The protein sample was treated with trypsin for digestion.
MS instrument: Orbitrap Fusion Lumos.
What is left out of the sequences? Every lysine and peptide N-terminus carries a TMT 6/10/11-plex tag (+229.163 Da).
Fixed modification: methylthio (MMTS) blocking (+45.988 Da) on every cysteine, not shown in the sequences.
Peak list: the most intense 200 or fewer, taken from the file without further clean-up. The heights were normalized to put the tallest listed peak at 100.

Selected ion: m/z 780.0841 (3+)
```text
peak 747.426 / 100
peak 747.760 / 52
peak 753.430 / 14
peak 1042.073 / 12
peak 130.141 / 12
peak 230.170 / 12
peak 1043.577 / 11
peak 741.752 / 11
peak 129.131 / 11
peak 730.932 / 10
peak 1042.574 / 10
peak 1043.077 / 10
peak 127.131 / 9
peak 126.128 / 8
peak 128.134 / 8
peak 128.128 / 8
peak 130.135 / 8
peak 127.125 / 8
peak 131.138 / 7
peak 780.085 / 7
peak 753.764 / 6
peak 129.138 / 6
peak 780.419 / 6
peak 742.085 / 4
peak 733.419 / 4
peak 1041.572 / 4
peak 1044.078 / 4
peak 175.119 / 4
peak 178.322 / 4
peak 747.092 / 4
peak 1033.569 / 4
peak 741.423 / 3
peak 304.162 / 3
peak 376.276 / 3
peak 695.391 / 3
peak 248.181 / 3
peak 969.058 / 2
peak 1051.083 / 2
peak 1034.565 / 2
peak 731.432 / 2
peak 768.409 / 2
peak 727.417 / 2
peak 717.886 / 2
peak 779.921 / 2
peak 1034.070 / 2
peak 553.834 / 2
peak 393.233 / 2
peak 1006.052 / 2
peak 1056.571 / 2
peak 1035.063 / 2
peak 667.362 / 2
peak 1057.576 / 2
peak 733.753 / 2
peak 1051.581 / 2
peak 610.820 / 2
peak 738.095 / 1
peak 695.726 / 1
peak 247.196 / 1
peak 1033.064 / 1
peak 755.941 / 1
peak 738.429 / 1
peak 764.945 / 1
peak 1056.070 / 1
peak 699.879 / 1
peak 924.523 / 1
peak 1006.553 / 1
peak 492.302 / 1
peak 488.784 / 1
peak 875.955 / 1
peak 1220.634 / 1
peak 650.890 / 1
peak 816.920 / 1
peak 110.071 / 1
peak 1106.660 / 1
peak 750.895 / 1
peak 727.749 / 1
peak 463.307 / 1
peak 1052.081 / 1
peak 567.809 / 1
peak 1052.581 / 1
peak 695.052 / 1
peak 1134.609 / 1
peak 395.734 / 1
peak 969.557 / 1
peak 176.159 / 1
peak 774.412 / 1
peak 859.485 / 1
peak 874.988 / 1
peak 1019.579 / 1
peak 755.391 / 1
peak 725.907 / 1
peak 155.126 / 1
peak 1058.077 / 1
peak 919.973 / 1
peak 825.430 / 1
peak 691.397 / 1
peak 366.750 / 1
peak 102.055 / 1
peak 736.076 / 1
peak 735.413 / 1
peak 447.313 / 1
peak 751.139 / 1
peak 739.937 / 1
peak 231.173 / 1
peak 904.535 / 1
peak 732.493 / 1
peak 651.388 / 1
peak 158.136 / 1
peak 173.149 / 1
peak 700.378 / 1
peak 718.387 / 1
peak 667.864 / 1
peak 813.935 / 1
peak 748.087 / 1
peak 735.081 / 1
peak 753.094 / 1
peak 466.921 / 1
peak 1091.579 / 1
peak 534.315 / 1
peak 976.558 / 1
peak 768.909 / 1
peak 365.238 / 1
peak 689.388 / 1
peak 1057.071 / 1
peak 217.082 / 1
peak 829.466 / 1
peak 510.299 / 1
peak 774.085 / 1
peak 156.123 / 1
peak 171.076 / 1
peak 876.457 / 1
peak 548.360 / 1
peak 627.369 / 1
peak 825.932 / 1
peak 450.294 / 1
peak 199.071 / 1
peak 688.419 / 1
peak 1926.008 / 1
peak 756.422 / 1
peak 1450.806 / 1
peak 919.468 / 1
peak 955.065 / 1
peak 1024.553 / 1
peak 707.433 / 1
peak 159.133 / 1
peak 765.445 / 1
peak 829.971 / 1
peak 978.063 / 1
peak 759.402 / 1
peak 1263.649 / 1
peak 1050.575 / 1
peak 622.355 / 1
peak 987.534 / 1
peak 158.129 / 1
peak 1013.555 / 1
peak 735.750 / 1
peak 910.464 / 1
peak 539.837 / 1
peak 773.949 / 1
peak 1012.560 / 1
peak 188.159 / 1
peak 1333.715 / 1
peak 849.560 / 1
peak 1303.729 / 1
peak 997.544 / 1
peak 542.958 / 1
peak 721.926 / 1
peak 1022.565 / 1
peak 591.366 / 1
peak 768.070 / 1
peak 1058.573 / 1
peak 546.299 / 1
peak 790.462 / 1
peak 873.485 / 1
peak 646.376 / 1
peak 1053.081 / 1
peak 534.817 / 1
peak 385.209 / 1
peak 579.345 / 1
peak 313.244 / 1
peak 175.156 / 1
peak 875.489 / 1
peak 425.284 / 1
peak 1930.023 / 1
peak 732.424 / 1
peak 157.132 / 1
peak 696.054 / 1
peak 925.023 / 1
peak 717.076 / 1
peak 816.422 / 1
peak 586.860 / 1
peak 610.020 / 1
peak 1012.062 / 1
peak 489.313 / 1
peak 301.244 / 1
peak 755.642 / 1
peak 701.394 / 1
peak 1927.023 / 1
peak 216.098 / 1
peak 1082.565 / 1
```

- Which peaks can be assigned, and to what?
  175.119 y(1) +R, 304.162 y(2) +E, 790.462 y(4) +KE, 395.734 y(4)²⁺, 393.233 b(1) +Y, 492.302 b(2) +V, 849.560 b(3) +K, 425.284 b(3)²⁺, 489.313 b(4)²⁺ +Q, 1106.660 b(5) +E, 553.834 b(5)²⁺, 627.369 b(6)²⁺ +F, 691.397 b(7)²⁺ +Q, 1082.565 b(11)²⁺, 859.485 y(5)-H3PO4, 987.534 y(6)-H3PO4, 1134.609 y(7)-H3PO4, 567.809 y(7)-H3PO4²⁺, 1263.649 y(8)-H3PO4, 874.988 y(10)-H3PO4²⁺, 924.523 y(11)-H3PO4²⁺, 1450.806 b(8)-H3PO4, 725.907 b(8)-H3PO4²⁺, 904.535 b(9)-H3PO4²⁺, 969.058 b(10)-H3PO4²⁺, 365.238 a(1), 747.426 precursor-H3PO4³⁺, 774.085 precursor-H2O³⁺, 780.085 precursor³⁺, 102.055 imm. E, 230.170 whole tag, 126.128 reporter, 127.125 reporter, 127.131 reporter, 128.128 reporter, 128.134 reporter, 129.131 reporter, 129.138 reporter, 130.135 reporter, 130.141 reporter, 131.138 reporter, 231.173 whole tag 13C, 747.760 precursor-H3PO4³⁺ 13C, 780.419 precursor³⁺ 13C, 875.489 y(10)-H3PO4²⁺ 13C, 925.023 y(11)-H3PO4²⁺ 13C, 969.557 b(10)-H3PO4²⁺ 13C

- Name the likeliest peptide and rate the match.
  YVKQEFQS[Phospho]KEER
Conf.: confident
Alternative assignments: none found

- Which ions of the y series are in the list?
  y1, y2 and y4.